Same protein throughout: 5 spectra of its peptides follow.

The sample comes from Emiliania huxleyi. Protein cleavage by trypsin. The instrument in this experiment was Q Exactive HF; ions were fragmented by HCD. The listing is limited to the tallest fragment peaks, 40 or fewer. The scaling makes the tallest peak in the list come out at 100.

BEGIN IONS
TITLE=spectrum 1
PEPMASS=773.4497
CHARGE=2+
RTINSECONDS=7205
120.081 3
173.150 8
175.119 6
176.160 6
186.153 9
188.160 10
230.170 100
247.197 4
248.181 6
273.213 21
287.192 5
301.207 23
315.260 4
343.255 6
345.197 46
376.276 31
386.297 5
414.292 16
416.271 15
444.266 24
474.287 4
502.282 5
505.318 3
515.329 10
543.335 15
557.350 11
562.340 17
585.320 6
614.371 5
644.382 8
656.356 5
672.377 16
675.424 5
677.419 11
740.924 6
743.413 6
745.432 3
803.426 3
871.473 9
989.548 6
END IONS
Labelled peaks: 230.17 tag ion, 345.20 b1, 376.28 y1, 416.27 a2, 444.27 b2, 505.32 y2, 557.35 b3, 562.34 y3, 614.37 b4, 675.42 y4, 743.41 b5, 871.47 b6, 989.55 y7
What it could be:
#1 [+229.1629]-DVLGEQIGEK[+229.1629], probability 99%

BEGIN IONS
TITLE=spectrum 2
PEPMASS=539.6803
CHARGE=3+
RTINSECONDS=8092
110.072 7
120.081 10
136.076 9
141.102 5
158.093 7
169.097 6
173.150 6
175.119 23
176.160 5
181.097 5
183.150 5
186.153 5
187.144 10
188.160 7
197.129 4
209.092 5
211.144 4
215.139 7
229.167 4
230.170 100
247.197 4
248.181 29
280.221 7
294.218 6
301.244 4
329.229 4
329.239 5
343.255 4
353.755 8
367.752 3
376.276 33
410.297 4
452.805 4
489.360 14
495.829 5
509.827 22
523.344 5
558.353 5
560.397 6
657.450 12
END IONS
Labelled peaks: 120.08 imm(F), 158.09 y1-NH3, 175.12 y1, 230.17 tag ion, 294.22 b1(2+), 367.75 b2(2+), 452.81 b4(2+), 509.83 b5(2+), 558.35 b6(2+)
What it could be:
#1 [+229.1629]-K[+229.1629]FLGNPLITR, probability 99%

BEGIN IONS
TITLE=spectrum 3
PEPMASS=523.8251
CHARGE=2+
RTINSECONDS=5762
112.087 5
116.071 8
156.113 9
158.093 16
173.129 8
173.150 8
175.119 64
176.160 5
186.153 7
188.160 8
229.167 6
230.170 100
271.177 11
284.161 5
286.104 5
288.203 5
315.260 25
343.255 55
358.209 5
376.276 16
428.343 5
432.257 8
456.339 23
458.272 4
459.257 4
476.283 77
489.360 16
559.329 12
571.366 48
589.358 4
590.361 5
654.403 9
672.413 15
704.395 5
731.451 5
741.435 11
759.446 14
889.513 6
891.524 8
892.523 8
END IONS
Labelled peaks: 112.09 imm(R-NH3), 158.09 y1-NH3, 175.12 y1, 230.17 tag ion, 271.18 y2-NH3, 288.20 y2, 315.26 a1, 343.26 b1, 358.21 y3-NH3, 428.34 a2, 456.34 b2, 458.27 y4-H2O, 459.26 y4-NH3, 476.28 y4, 571.37 b3, 654.40 b4-H2O, 672.41 b4, 704.40 y6, 731.45 a5, 741.44 b5-H2O, 759.45 b5
What it could be:
#1 [+229.1629]-LIDTSIR, probability 98%

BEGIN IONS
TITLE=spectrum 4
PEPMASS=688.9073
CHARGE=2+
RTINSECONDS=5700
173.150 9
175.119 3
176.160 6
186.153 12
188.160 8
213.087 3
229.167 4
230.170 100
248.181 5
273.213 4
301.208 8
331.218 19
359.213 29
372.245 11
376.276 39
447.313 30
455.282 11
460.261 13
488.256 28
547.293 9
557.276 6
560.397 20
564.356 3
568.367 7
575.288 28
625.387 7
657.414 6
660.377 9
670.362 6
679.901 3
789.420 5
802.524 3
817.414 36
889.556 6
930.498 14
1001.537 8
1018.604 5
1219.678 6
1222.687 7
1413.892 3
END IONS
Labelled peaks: 230.17 tag ion, 331.22 a1, 359.21 b1, 376.28 y1, 447.31 y2, 460.26 a2, 488.26 b2, 547.29 a3, 557.28 b3-H2O, 560.40 y3, 575.29 b3, 670.36 b4-H2O, 679.90 precursor-H2O(2+), 789.42 a5, 802.52 y5, 817.41 b5, 889.56 y6, 930.50 b6, 1001.54 b7, 1018.60 y7
What it could be:
#1 [+229.1629]-EESIEIAK[+229.1629], probability 99%

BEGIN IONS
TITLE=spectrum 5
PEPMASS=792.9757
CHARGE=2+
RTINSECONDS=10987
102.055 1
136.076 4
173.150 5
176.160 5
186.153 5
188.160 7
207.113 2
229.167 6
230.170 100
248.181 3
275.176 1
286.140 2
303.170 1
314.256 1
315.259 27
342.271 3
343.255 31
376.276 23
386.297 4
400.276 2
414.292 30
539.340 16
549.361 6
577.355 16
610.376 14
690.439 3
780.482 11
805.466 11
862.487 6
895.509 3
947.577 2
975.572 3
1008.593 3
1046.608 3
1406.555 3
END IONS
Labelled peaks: 136.08 imm(Y), 230.17 tag ion, 286.14 internal LDG, 315.26 a1, 343.26 b1, 376.28 y1, 386.30 a2, 414.29 b2, 539.34 y2, 549.36 a3, 577.36 b3, 610.38 y3, 690.44 b4, 780.48 y5, 805.47 b5, 862.49 b6, 895.51 y6, 947.58 a7, 975.57 b7, 1008.59 y7, 1046.61 b8
What it could be:
#1 [+229.1629]-IAYLDGIAYK[+229.1629], probability 99%

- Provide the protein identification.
  ATP synthase subunit delta, chloroplastic (atpD, Q4G398).

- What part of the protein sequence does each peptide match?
  KFLGNPLITR (46-55), DVLGEQIGEK (64-73), IAYLDGIAYK (87-96), EESIEIAK (104-111), LIDTSIR (161-167).

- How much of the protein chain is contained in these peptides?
  25% (45 of 180 residues).